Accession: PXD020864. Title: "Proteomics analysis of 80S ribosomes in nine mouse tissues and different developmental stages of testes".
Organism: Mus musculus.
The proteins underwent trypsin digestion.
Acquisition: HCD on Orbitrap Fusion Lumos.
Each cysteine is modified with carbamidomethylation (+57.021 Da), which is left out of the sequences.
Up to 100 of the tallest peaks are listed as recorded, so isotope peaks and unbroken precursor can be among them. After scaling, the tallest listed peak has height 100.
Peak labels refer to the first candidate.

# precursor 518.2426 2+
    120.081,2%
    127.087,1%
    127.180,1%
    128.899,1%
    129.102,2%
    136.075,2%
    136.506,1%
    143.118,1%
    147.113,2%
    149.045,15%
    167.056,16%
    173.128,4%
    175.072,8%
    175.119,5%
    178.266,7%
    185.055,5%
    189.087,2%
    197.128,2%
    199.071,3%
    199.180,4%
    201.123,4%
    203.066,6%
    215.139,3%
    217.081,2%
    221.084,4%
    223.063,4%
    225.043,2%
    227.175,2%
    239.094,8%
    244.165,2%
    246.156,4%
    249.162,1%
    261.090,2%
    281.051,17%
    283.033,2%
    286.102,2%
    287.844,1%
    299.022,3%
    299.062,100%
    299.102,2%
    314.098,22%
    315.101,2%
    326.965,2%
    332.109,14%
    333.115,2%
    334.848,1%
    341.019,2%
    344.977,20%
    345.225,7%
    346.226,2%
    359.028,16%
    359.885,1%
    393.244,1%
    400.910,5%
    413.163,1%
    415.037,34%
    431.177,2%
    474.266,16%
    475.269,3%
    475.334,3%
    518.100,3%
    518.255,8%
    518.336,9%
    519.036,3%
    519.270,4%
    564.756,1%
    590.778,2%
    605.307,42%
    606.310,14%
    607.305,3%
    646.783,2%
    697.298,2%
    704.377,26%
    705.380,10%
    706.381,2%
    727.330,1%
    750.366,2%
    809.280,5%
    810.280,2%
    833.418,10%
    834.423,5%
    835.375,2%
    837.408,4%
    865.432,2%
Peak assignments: 175.072: a2, 175.119: y1, 185.055: b2-H2O, 203.066: b2, 246.156: y2, 314.098: b3-H2O, 315.101: b3-H2O M+1, 332.109: b3, 333.115: b3 M+1, 345.225: y3, 346.226: y3 M+1, 413.163: b4-H2O, 431.177: b4, 474.266: y4, 475.269: y4 M+1, 605.307: y5, 606.310: y5 M+1, 704.377: y6, 705.380: y6 M+1, 706.381: y6 M+2, 833.418: y7, 834.423: y7 M+1
Top candidate: DSEVMEVAR (99%)
Modifications: none | Formula: C41H70N12O17S | Monoisotopic mass: 1034.4703 Da | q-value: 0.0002 | Source protein: A-kinase anchor protein 12 (Akap12, Q9WTQ5) | Observed mass: 1034.471 Da | Residues whose order the peaks leave open: D1-S2